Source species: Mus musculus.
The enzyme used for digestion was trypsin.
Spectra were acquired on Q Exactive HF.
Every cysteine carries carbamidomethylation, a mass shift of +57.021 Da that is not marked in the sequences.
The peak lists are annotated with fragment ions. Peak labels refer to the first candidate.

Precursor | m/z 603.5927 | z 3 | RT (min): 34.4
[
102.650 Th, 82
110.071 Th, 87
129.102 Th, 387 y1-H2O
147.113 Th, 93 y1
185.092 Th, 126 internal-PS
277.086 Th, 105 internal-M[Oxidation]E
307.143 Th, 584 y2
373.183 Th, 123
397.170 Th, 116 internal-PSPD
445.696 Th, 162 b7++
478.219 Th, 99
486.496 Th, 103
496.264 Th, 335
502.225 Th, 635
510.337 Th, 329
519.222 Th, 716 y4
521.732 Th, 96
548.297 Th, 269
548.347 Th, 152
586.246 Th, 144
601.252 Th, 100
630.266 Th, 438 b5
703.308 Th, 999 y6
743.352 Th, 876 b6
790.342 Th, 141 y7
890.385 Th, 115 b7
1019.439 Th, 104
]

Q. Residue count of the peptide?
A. 15 residues long.

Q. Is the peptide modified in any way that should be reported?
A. Yes, it has oxidation on M7.

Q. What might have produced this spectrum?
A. CREPSLM[Oxidation]ESPSPDCK (0.99)

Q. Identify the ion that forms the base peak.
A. The signal at m/z 703.308 is annotated y6: the last 6 residues (PSPDCK), charge 1+.